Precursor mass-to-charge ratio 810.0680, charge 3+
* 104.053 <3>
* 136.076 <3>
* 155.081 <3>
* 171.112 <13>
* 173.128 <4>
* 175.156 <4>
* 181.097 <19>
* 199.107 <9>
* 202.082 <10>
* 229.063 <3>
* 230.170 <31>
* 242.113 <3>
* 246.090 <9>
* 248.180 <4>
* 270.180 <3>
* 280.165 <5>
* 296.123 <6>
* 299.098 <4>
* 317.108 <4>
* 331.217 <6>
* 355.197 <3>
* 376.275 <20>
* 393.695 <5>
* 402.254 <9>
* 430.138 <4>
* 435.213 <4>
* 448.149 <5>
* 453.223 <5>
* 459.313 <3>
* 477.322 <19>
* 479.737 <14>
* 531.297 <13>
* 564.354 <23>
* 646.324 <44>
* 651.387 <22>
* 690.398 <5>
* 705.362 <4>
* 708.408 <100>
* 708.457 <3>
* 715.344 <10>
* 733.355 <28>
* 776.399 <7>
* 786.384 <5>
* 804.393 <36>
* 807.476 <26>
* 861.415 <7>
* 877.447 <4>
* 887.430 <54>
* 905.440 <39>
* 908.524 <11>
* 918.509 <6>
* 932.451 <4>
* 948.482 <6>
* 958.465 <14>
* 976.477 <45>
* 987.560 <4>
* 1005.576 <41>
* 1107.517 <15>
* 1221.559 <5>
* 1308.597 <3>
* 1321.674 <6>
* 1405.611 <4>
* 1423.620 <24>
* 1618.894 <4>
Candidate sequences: {"[TMT6plex]-TAEDSATAMNSDPTVGSSTK[TMT6plex]": "very high"}
Modified residues: a TMT 6/10/11-plex tag on the N-terminus and a TMT 6/10/11-plex tag on K20
Chemical formula: C93[13C]8H168N24[15N]2O40S
Intensity explained: 89%
Cleavages seen: 19 of 19
Taxon: Mus musculus
Precursor neutral mass: 2427.182 Da
Marked peaks:
* 104.053 <3> (imm(M))
* 136.076 <3> (none)
* 155.081 <3> (none)
* 171.112 <13> (internal PT-CO)
* 173.128 <4> (none)
* 175.156 <4> (none)
* 181.097 <19> (internal PT-H2O)
* 199.107 <9> (internal PT)
* 202.082 <10> (internal NS)
* 229.063 <3> (none)
* 230.170 <31> (tag ion)
* 242.113 <3> (none)
* 246.090 <9> (internal MN)
* 248.180 <4> (none)
* 270.180 <3> (none)
* 280.165 <5> (none)
* 296.123 <6> (none)
* 299.098 <4> (internal NSD-H2O)
* 317.108 <4> (internal NSD)
* 331.217 <6> (b1)
* 355.197 <3> (internal PTVG)
* 376.275 <20> (y1)
* 393.695 <5> (none)
* 402.254 <9> (b2)
* 430.138 <4> (none)
* 435.213 <4> (none)
* 448.149 <5> (internal MNSD)
* 453.223 <5> (none)
* 459.313 <3> (y2-H2O)
* 477.322 <19> (y2)
* 479.737 <14> (none)
* 531.297 <13> (b3)
* 564.354 <23> (y3)
* 646.324 <44> (b4)
* 651.387 <22> (y4)
* 690.398 <5> (y5-H2O)
* 705.362 <4> (a5)
* 708.408 <100> (y5)
* 708.457 <3> (none)
* 715.344 <10> (b5-H2O)
* 733.355 <28> (b5)
* 776.399 <7> (a6)
* 786.384 <5> (b6-H2O)
* 804.393 <36> (b6)
* 807.476 <26> (y6)
* 861.415 <7> (none)
* 877.447 <4> (a7)
* 887.430 <54> (b7-H2O)
* 905.440 <39> (b7)
* 908.524 <11> (y7)
* 918.509 <6> (none)
* 932.451 <4> (none)
* 948.482 <6> (a8)
* 958.465 <14> (b8-H2O)
* 976.477 <45> (b8)
* 987.560 <4> (y8-H2O)
* 1005.576 <41> (y8)
* 1107.517 <15> (b9)
* 1221.559 <5> (b10)
* 1308.597 <3> (b11)
* 1321.674 <6> (y11)
* 1405.611 <4> (b12-H2O)
* 1423.620 <24> (b12)
* 1618.894 <4> (none)

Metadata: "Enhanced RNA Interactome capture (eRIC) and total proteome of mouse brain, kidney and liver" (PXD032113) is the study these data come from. The sample was obtained from Mus musculus. Ex vivo enhanced RNA interactome capture (eRIC) was used to define the RNA-bound proteomes of mouse brain, kidney and liver, comparing UV-crosslinked organ cryosections with non-crosslinked controls and with the total proteome input. Experimental condition: strain: C57BL/6J; genotype: wild type. Enzyme used for proteolysis: trypsin. These spectra were measured on Orbitrap Fusion Lumos.